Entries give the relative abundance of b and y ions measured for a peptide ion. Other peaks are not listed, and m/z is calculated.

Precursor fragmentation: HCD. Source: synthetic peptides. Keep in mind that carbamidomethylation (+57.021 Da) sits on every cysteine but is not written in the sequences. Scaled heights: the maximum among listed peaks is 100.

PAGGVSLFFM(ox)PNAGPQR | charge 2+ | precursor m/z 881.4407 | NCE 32
169.097 : 17 <b2>
175.119 : 8 <y1>
226.119 : 19 <b3>
283.140 : 61 <b4>
303.178 : 2 <y2>
382.208 : 56 <b5>
400.230 : 8 <y3>
457.252 : 20 <y4>
469.241 : 24 <b6>
528.289 : 7 <y5>
582.325 : 14 <b7>
729.393 : 14 <b8>
739.385 : 100 <y7>
740.374 : 22 <y13^2+>
797.396 : 2 <y15^2+>
876.461 : 8 <b9>
886.420 : 34 <y8>
1023.497 : 7 <b10>
1033.488 : 48 <y9>
1180.557 : 49 <y10>
1293.641 : 17 <y11>
1362.651 : 2 <b14>
1380.673 : 38 <y12>
1479.741 : 2 <y13>
1536.763 : 4 <y14>
1593.784 : 4 <y15>

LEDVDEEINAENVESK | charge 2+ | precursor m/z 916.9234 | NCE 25
147.113 : 6 <y1>
234.145 : 29 <y2>
243.134 : 38 <b2>
358.161 : 76 <b3>
363.187 : 37 <y3>
457.229 : 26 <b4>
462.256 : 14 <y4>
572.256 : 27 <b5>
576.299 : 29 <y5>
688.812 : 1 <y12^2+>
701.299 : 23 <b6>
705.341 : 29 <y6>
738.347 : 1 <y13^2+>
776.378 : 33 <y7>
795.860 : 4 <y14^2+>
830.341 : 31 <b7>
860.381 : 3 <y15^2+>
890.421 : 100 <y8>
943.425 : 21 <b8>
1003.505 : 56 <y9>
1057.468 : 5 <b9>
1128.505 : 8 <b10>
1132.548 : 41 <y10>
1257.548 : 4 <b11>
1261.591 : 28 <y11>
1371.591 : 2 <b12>
1376.618 : 61 <y12>
1470.659 : 8 <b13>
1475.686 : 10 <y13>
1590.713 : 20 <y14>
1599.702 : 3 <b14>

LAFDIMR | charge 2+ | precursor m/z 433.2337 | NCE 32
175.119 : 29 <y1>
185.128 : 27 <b2>
306.159 : 8 <y2>
341.173 : 2 <y5^2+>
419.243 : 56 <y3>
447.224 : 3 <b4>
534.270 : 42 <y4>
681.339 : 100 <y5>
752.376 : 65 <y6>

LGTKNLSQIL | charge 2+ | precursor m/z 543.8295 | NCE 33
132.102 : 24 <y1>
171.113 : 19 <b2>
245.186 : 29 <y2>
357.711 : 3 <b7^2+>
373.245 : 7 <y3>
421.740 : 17 <b8^2+>
460.277 : 4 <y4>
478.282 : 4 <b9^2+>
514.298 : 5 <b5>
627.382 : 11 <b6>
714.414 : 15 <b7>
842.473 : 100 <b8>
955.557 : 9 <b9>
973.568 : 4 <y9>

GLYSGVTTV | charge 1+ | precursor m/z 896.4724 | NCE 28
171.113 : 4 <b2>
219.134 : 18 <y2>
320.182 : 28 <y3>
334.176 : 25 <b3>
419.250 : 5 <y4>
421.208 : 18 <b4>
476.271 : 7 <y5>
478.230 : 45 <b5>
563.304 : 22 <y6>
577.298 : 100 <b6>
678.346 : 52 <b7>
726.367 : 14 <y7>
779.393 : 19 <b8>

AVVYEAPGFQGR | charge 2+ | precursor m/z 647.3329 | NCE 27
171.113 : 31 <b2>
232.140 : 3 <y2>
270.181 : 28 <b3>
331.174 : 5 <y6^2+>
360.199 : 3 <y3>
366.693 : 4 <y7^2+>
433.245 : 5 <b4>
507.267 : 2 <y4>
512.746 : 4 <y9^2+>
562.287 : 9 <b5>
564.289 : 4 <y5>
633.324 : 6 <b6>
661.342 : 100 <y6>
732.379 : 46 <y7>
861.421 : 37 <y8>
1024.485 : 44 <y9>
1123.553 : 13 <y10>

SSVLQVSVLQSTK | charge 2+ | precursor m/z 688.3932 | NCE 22
147.113 : 19 <y1>
248.160 : 8 <y2>
274.140 : 36 <b3>
335.193 : 28 <y3>
387.224 : 33 <b4>
463.251 : 22 <y4>
495.285 : 6 <y9^2+>
551.827 : 22 <y10^2+>
576.335 : 28 <y5>
601.361 : 8 <y11^2+>
614.351 : 36 <b6>
675.404 : 14 <y6>
701.383 : 6 <b7>
762.436 : 100 <y7>
800.451 : 8 <b8>
861.504 : 67 <y8>
913.535 : 6 <b9>
989.563 : 75 <y9>
1041.594 : 6 <b10>
1102.647 : 28 <y10>

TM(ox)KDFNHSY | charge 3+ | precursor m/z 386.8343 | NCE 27
182.081 : 67 <y1>
246.610 : 7 <b4^2+>
249.090 : 14 <b2>
269.113 : 59 <y2>
320.144 : 2 <b5^2+>
334.145 : 4 <y5^2+>
377.185 : 3 <b3>
406.172 : 27 <y3>
445.695 : 21 <b7^2+>
455.706 : 57 <y7^2+>
489.211 : 32 <b8^2+>
492.212 : 9 <b4>
520.215 : 71 <y4>
529.224 : 100 <y8^2+>
639.281 : 1 <b5>
667.283 : 20 <y5>
753.324 : 4 <b6>
782.310 : 33 <y6>
910.405 : 4 <y7>

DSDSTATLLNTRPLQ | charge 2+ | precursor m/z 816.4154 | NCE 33
147.076 : 44 <y1>
203.066 : 24 <b2>
260.160 : 10 <y2>
318.093 : 25 <b3>
357.213 : 33 <y3>
405.125 : 12 <b4>
506.173 : 6 <b5>
513.314 : 18 <y4>
577.210 : 6 <b6>
614.362 : 27 <y5>
678.258 : 7 <b7>
728.405 : 82 <y6>
791.342 : 3 <b8>
841.489 : 100 <y7>
904.426 : 2 <b9>
954.573 : 51 <y8>
1055.621 : 71 <y9>
1126.658 : 38 <y10>
1227.706 : 13 <y11>
1275.618 : 9 <b12>
1314.738 : 5 <y12>

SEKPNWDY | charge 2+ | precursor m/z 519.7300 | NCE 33
182.081 : 100 <y1>
217.082 : 31 <b2>
297.108 : 31 <y2>
345.177 : 4 <b3>
371.680 : 2 <b6^2+>
429.193 : 5 <b7^2+>
442.230 : 3 <b4>
483.187 : 2 <y3>
556.273 : 19 <b5>
694.283 : 9 <y5>
742.352 : 16 <b6>
822.378 : 32 <y6>
857.379 : 30 <b7>
951.421 : 2 <y7>

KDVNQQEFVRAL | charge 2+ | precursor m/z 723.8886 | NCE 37
203.139 : 8 <y2>
244.129 : 56 <b2>
343.198 : 48 <b3>
359.240 : 52 <y3>
458.309 : 30 <y4>
585.299 : 9 <b5>
605.377 : 72 <y5>
734.420 : 64 <y6>
862.478 : 95 <y7>
990.537 : 53 <y8>
1088.537 : 17 <b9>
1104.580 : 100 <y9>
1203.648 : 50 <y10>
1318.675 : 81 <y11>

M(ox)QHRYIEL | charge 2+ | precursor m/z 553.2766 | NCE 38
132.102 : 33 <y1>
261.145 : 4 <y2>
276.101 : 9 <b2>
285.134 : 58 <b4^2+>
366.666 : 56 <b5^2+>
413.160 : 7 <b3>
415.730 : 8 <y6^2+>
423.208 : 9 <b6^2+>
487.729 : 11 <b7^2+>
569.261 : 39 <b4>
693.393 : 41 <y5>
732.325 : 23 <b5>
830.452 : 100 <y6>
845.409 : 11 <b6>
958.510 : 15 <y7>
974.451 : 8 <b7>